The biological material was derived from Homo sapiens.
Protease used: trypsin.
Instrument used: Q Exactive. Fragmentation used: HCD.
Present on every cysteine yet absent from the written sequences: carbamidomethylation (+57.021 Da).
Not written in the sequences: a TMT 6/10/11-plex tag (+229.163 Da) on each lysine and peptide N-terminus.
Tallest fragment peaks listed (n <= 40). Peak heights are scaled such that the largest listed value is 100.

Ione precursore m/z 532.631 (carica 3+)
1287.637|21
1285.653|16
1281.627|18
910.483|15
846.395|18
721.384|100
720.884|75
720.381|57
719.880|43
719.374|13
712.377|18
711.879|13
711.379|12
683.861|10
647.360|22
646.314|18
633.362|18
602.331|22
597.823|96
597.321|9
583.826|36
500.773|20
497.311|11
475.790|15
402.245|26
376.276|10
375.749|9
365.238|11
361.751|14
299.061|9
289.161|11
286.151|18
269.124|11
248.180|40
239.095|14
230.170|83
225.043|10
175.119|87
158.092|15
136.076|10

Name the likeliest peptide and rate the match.
YKAEDEVQR (confidence 99%)

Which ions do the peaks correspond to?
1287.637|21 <?>
1285.653|16 <?>
1281.627|18 <?>
910.483|15 <?>
846.395|18 <y7>
721.384|100 <?>
720.884|75 <?>
720.381|57 <?>
719.880|43 <?>
719.374|13 <?>
712.377|18 <b8++ iso2>
711.879|13 <b8++ iso1>
711.379|12 <b8++>
683.861|10 <?>
647.360|22 <b7++>
646.314|18 <y5>
633.362|18 <?>
602.331|22 <y8++>
597.823|96 <b6++>
597.321|9 <?>
583.826|36 <?>
500.773|20 <?>
497.311|11 <?>
475.790|15 <b4++>
402.245|26 <y3>
376.276|10 <?>
375.749|9 <b2++>
365.238|11 <a1>
361.751|14 <?>
299.061|9 <?>
289.161|11 <?>
286.151|18 <y2-NH3>
269.124|11 <?>
248.180|40 <?>
239.095|14 <?>
230.170|83 <whole tag>
225.043|10 <?>
175.119|87 <y1>
158.092|15 <y1-NH3>
136.076|10 <imm Y>

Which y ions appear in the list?
y1, y3, y5, y7 and y8.

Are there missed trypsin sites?
Count: 1. Location: after K2.

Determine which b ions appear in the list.
b2, b4, b6, b7 and b8.

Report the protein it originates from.
Heat shock 70 kDa protein 1-like (HSPA1L, P34931), residues 527 to 535; the same sequence is also encoded elsewhere (other genes: 1).